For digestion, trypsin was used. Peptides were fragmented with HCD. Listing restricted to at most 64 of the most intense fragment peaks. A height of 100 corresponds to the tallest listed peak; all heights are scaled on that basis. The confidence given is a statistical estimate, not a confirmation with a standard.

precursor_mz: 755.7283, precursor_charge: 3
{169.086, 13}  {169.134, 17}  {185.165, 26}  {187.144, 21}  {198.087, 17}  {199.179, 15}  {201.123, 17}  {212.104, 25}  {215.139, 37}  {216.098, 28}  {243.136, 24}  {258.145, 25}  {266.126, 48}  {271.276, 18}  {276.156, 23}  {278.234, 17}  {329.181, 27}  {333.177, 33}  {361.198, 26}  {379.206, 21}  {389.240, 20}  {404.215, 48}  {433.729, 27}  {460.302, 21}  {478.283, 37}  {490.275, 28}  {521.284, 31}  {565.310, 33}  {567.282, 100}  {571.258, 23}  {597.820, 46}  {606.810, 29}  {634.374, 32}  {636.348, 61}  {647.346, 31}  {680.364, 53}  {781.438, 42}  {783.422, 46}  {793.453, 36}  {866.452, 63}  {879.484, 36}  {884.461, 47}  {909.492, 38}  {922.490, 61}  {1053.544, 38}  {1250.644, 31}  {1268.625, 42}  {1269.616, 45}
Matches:
#1 HQLVSAFTLNTMELIYAGEK	99%
Modified residues: none
Monoisotopic mass: 2264.1511 Da
Precursor error: +5.3 ppm
Explained intensity: 68%
Backbone bonds with an ion: 16 of 19
Neutral mass: 2264.163 Da
Stretches of unproven order: H1-Q2, N10-T11, E19-K20
Interpreted peaks: internal TL-CO = 187.144; internal NT-H2O = 198.087; internal TL = 215.139; internal NT = 216.098; internal EL = 243.136; y2-H2O = 258.145; b2 = 266.126; y2 = 276.156; internal TLN = 329.181; y3 = 333.177; b3-H2O = 361.198; b3 = 379.206; y4 = 404.215; b8-H2O(2+) = 433.729; b4 = 478.283; b9-H2O(2+) = 490.275; b5 = 565.310; y5 = 567.282; b11-H2O(2+) = 597.820; b6 = 636.348; y6 = 680.364; b7 = 783.422; y7 = 793.453; b8-H2O = 866.452; b8 = 884.461; y8 = 922.490; y9 = 1053.544; y11 = 1268.625